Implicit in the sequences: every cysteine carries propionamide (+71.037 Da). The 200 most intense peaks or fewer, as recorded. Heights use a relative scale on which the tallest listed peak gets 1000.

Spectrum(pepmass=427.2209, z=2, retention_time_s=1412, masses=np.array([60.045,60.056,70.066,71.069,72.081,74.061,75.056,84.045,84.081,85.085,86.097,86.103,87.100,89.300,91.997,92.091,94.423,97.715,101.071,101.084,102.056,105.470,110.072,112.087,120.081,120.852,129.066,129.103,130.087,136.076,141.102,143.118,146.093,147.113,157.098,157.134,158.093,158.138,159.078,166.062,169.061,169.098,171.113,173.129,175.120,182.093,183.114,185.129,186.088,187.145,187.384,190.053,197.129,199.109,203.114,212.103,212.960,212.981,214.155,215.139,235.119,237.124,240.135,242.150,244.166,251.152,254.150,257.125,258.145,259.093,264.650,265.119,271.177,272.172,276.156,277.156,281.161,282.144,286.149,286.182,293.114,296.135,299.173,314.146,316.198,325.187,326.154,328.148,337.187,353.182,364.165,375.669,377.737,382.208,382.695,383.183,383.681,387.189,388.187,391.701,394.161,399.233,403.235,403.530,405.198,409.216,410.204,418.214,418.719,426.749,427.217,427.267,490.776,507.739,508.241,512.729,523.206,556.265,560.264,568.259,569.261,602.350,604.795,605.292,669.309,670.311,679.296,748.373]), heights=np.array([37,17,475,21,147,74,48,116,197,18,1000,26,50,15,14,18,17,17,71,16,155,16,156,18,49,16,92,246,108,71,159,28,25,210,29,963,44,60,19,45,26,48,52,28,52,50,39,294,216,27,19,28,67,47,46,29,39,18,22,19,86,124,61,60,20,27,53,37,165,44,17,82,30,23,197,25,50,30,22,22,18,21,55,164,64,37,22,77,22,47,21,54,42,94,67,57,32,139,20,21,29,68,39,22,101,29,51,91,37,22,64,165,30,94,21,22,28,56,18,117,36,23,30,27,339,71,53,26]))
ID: ALTYEEK (very likely, 90%)
Calculated monoisotopic mass: 852.4229 Da | Precursor mass error: +5.1 ppm | Share of listed intensity explained: 55% | Bond coverage: 6 of 6 | Species: Bos taurus | Measured neutral mass: 852.427 Da
Annotated peaks: 74.061 -> Imm-T | 84.045 -> Imm-E-H2O | 84.081 -> Imm-K-NH3 | 85.085 -> Imm-K-NH3 iso1 | 86.097 -> Imm-L/I | 87.100 -> Imm-L/I iso1 | 102.056 -> Imm-E | 129.103 -> y1-H2O | 130.087 -> y1-NH3 | 136.076 -> Imm-Y | 147.113 -> y1 | 157.134 -> a2 | 158.138 -> a2 iso1 | 185.129 -> b2 | 187.145 -> internal-LT-CO | 197.129 -> internal-LT-H2O | 215.139 -> internal-LT | 237.124 -> internal-TY-CO | 258.145 -> y2-H2O | 259.093 -> internal-EE | 265.119 -> internal-TY | 276.156 -> y2 | 293.114 -> internal-YE | 326.154 -> y5-H2O^2 | 382.695 -> y6-H2O^2 | 383.183 -> y6-NH3^2 | 383.681 -> y6-NH3^2 iso1 | 387.189 -> y3-H2O | 391.701 -> y6^2 | 394.161 -> internal-TYE | 405.198 -> y3 | 418.214 -> prec-H2O^2 | 418.719 -> prec-H2O^2 iso1 | 427.217 -> prec^2 | 523.206 -> internal-TYEE | 568.259 -> y4 | 569.261 -> y4 iso1 | 669.309 -> y5 | 670.311 -> y5 iso1

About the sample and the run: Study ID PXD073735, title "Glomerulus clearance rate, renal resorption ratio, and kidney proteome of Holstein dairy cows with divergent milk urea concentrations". Sample from Bos taurus. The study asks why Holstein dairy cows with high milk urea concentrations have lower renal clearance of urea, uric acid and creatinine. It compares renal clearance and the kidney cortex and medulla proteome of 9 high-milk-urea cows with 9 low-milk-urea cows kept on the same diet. Recorded for this sample: strain: German Holstein; material: kidney cortex and medulla; medium: total mixed ration, 15% crude protein. Peptides were generated by digestion with trypsin. What were the spectra measured on? Q Exactive HF.